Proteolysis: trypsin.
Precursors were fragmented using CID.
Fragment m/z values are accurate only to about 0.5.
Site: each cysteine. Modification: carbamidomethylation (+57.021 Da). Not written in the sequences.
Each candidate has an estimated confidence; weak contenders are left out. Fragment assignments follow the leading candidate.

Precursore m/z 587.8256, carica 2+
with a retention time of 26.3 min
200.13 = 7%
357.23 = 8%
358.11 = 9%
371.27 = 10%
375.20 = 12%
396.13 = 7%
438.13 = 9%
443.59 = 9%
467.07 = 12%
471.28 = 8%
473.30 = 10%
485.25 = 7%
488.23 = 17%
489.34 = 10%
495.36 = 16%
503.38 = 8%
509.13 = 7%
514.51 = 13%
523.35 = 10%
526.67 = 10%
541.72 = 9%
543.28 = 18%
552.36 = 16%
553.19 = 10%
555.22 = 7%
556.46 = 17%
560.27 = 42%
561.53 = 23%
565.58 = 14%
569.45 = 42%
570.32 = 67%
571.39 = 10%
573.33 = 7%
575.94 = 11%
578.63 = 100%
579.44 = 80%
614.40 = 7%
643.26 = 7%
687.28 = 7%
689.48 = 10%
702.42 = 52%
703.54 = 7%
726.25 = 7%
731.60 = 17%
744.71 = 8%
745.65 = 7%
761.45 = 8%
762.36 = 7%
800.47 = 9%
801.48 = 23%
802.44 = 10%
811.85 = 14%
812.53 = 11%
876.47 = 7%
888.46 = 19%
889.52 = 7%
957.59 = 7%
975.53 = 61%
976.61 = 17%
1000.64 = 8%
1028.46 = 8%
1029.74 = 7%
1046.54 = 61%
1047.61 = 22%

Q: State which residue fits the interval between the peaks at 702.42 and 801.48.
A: The gap equals 99.06 and corresponds to valine (V), which has a residue mass of 99.07.

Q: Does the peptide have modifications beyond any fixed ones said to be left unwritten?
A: Modifications to report: none.

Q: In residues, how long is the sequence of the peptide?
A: The peptide is 11 residues long.

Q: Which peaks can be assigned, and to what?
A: b2 at 200.13 | b4-NH3 or y3-H2O at 357.23 | y3 at 375.20 | y4-NH3 at 471.28 | b5 at 473.30 | y4 or y9++ at 488.23 | b6-H2O or y5-NH3 at 570.32 | parent-H2O++ at 578.63 | b7 at 687.28 | y6 at 702.42 | y6 13C at 703.54 | b8 at 800.47 | y7 at 801.48 | y7 13C at 802.44 | y8 at 888.46 | y8 13C at 889.52 | y9-H2O at 957.59 | y9 at 975.53 | y9 13C at 976.61 | b10 at 1000.64 | y10 at 1046.54 | y10 13C at 1047.61

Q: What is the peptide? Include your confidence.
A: KASSVDVLAER
How sure: 99%

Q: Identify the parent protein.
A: tRNA-2-methylthio-N(6)-dimethylallyladenosine synthase (miaB, A6QGJ1), residues 7 to 17.

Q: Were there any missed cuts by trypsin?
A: Cleavage did not occur after K1; the total is 1.

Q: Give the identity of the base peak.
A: Assignment for m/z 578.63: parent-H2O++, i.e. the whole peptide after loss of water.